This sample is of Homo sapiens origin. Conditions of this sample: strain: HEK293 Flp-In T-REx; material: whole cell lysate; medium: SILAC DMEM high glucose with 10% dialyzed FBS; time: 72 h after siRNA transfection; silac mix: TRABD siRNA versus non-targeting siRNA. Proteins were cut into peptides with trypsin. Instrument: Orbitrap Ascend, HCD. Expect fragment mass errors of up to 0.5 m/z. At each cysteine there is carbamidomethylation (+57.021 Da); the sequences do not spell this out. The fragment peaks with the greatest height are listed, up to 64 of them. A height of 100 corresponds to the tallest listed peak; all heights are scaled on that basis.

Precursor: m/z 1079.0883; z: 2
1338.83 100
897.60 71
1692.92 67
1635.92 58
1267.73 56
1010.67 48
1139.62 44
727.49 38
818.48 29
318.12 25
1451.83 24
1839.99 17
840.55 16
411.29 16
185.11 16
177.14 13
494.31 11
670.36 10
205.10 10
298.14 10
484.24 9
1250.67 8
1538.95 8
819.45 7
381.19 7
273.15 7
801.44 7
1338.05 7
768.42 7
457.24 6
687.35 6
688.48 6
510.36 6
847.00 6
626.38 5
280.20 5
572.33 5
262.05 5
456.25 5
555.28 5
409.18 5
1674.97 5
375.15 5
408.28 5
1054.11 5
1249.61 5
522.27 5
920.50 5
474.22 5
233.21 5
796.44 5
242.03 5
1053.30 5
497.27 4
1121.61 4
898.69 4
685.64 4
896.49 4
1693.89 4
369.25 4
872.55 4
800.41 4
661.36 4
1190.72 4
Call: GFLFGPSLAQELGLGCVLIR[Label:13C(6)15N(4)] (0.99)
Chemical formula: C93[13C]6H159N21[15N]4O26S
Calculated mass: 2156.1692 Da
Precursor mass error: -3.3 ppm
Matched intensity: 83%
Bonds covered: 18 of 19
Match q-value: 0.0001
Organism: Homo sapiens
Neutral mass: 2156.162 Da
Annotation:
1338.83 100 y_12
897.60 71 y_8
1692.92 67 y_16
1635.92 58 y_15
1267.73 56 y_11
1010.67 48 y_9
1139.62 44 y_10
727.49 38 y_6
818.48 29 y_15++
318.12 25 b_3
1451.83 24 y_13
1839.99 17 y_17
840.55 16 y_7
411.29 16 y_3
185.11 16 y_1
177.14 13 a_2
494.31 11 a_5
670.36 10 y_5
205.10 10 b_2
298.14 10 y_2
484.24 9 unknown
1250.67 8 y_11-NH3
1538.95 8 y_14
819.45 7 b_8
381.19 7 unknown
273.15 7 unknown
801.44 7 b_8-H2O
1338.05 7 unknown
768.42 7 unknown
457.24 6 unknown
687.35 6 unknown
688.48 6 unknown
510.36 6 y_4
847.00 6 y_16++
626.38 5 unknown
280.20 5 y_2-H2O
572.33 5 unknown
262.05 5 unknown
456.25 5 unknown
555.28 5 unknown
409.18 5 unknown
1674.97 5 y_16-H2O
375.15 5 unknown
408.28 5 unknown
1054.11 5 unknown
1249.61 5 y_11-H2O
522.27 5 b_5
920.50 5 y_17++
474.22 5 unknown
233.21 5 unknown
796.44 5 unknown
242.03 5 unknown
1053.30 5 unknown
497.27 4 unknown
1121.61 4 y_10-H2O
898.69 4 y_8 isotope
685.64 4 unknown
896.49 4 unknown
1693.89 4 y_16 isotope
369.25 4 unknown
872.55 4 b_9-H2O
800.41 4 unknown
661.36 4 unknown
1190.72 4 unknown